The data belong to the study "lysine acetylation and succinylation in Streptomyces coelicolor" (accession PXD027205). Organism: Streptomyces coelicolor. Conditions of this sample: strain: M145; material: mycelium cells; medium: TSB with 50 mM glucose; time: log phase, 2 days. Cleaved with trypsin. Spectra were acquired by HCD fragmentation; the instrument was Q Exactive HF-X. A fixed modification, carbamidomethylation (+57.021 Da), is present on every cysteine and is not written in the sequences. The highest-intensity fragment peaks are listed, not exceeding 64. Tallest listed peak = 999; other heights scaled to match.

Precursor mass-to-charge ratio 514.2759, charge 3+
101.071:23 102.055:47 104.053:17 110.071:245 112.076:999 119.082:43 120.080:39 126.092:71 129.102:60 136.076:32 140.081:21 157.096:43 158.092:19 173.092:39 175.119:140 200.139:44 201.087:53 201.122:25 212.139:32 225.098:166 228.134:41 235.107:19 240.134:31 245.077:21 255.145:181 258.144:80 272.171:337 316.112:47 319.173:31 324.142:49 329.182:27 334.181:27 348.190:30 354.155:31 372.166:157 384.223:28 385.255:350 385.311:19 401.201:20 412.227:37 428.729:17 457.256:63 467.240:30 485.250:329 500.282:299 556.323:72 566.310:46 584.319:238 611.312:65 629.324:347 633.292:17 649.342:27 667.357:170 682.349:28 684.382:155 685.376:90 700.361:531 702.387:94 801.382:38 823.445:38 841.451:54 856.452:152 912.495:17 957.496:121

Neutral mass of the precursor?
M = (m/z − 1.00728) × 3 = 1539.806 Da.

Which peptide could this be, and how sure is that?
* HSFLVTK[+27.9949]AEDIPR	90%

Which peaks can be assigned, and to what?
immonium E 102.055, immonium H 110.071, immonium F 120.080, y_1-NH3 158.092, AE-CO internal 173.092, y_1 175.119, K[+27.9949]A-CO internal 200.139, AE internal 201.087, VT internal 201.122, b_2 225.098, K[+27.9949]A internal 228.134, SF internal 235.107, TK[+27.9949]-H2O internal 240.134, ED internal 245.077, y_2-NH3 255.145, TK[+27.9949] internal 258.144, y_2 272.171, AED internal 316.112, TK[+27.9949]A internal 329.182, b_6-H2O^2 334.181, SFL internal 348.190, b_3-H2O 354.155, b_3 372.166, y_3 385.255, b_7-H2O^2 412.227, y_7^2 428.729, a_4 457.256, b_4-H2O 467.240, b_4 485.250, y_4 500.282, a_5 556.323, b_5-H2O 566.310, b_5 584.319, y_5-H2O 611.312, y_5 629.324, b_6-H2O 667.357, y_6-H2O 682.349, y_6 700.361, b_7-H2O 823.445, b_7 841.451, y_7 856.452, b_8 912.495, y_8 957.496